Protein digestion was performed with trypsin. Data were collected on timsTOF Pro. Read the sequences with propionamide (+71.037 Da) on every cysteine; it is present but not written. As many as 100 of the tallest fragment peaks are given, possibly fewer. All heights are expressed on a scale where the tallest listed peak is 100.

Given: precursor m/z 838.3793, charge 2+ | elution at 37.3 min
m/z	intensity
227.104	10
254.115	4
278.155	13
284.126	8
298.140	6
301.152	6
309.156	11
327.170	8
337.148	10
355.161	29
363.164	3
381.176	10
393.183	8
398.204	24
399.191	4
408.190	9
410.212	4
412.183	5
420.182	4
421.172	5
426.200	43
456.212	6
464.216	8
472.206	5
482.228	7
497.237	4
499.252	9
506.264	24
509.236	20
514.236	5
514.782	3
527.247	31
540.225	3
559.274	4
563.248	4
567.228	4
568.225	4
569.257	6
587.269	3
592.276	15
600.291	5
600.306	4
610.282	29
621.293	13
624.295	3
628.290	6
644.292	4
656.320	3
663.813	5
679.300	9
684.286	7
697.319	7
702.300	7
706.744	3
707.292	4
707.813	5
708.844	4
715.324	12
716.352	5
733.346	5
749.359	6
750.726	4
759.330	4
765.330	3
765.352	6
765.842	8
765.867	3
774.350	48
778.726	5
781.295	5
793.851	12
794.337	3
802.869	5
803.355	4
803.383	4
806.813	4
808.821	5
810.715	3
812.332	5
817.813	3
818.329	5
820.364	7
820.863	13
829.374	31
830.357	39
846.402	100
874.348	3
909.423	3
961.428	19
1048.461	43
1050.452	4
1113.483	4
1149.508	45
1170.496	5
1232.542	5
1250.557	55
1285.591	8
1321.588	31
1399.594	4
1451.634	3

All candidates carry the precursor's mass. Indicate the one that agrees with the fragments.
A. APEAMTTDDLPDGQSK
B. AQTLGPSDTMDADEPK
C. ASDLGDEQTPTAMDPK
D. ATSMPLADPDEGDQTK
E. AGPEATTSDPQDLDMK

Answer: E (AGPEATTSDPQDLDMK).

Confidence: 99%
Annotated peaks:
278.155: y2
393.183: y3
506.264: y4
621.293: y5
749.359: y6
846.402: y7
961.428: y8
1048.461: y9
1149.508: y10
1250.557: y11
1321.588: y12
774.350: y14²⁺
802.869: y15²⁺
355.161: b4
426.200: b5
527.247: b6
628.290: b7
715.324: b8
830.357: b9
1170.496: b12
472.206: y8-H2O²⁺
1232.542: y11-H2O
765.352: y14-H2O²⁺
765.842: y14-NH3²⁺
793.851: y15-H2O²⁺
794.337: y15-NH3²⁺
337.148: b4-H2O
408.190: b5-H2O
509.236: b6-H2O
610.282: b7-H2O
697.319: b8-H2O
812.332: b9-H2O
398.204: a5
499.252: a6
829.374: prec-H2O²⁺
227.104: PE internal
284.126: GPE internal
298.140: PEA internal
399.191: PEAT internal
569.257: PQDLD internal
587.269: PEATTS internal